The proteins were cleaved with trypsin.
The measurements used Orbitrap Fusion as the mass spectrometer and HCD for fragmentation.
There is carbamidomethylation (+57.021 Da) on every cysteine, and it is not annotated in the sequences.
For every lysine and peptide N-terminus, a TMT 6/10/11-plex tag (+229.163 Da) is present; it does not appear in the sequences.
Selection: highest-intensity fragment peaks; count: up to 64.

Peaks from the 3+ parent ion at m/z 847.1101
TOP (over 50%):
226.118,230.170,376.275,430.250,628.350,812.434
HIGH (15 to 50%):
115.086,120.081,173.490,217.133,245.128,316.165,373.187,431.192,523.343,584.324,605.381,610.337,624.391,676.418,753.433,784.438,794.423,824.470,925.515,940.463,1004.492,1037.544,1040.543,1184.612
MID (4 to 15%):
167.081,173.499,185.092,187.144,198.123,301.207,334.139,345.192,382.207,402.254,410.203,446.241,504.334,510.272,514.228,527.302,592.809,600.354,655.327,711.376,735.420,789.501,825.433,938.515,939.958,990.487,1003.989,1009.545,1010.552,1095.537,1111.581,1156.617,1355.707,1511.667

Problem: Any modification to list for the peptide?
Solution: No reportable modification.

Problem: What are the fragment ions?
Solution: 376.28: y1 +K; 523.34: y2 +F; 624.39: y3 +T; 753.43: y4 +E; 824.47: y5 +A; 925.52: y6 +T; 1040.54: y7 +D; 1111.58: y8 +A; 1355.71: y10 +PF; 301.21: b1 +A; 430.25: b2 +E; 527.30: b3 +P; 628.35: b4 +T; 812.43: b6 +PS; 1037.54: b8 +PQ; 1184.61: b9 +F; 735.42: y4-18; 610.34: b4-18; 794.42: b6-18; 402.25: a2; 600.35: a4; 784.44: a6; 1009.55: a8; 1156.62: a9; 167.08: int. PS-18; 185.09: int. PS; 198.12: int. PQ-28; 217.13: int. FP-28; 226.12: int. PQ; 245.13: int. FP; 316.17: int. PFA; 334.14: int. FAD; 373.19: int. PQF; 410.20: int. PSPQ; 431.19: int. PFAD; 120.08: imm F; 230.17: cleaved tag; 1010.55: a8 isotope

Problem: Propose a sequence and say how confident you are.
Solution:
1. AEPTPSPQFPFADTAETFK | very strong

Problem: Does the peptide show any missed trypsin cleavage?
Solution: Zero missed sites.

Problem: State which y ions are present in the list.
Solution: y1, y2, y3, y4, y5, y6, y7, y8 and y10.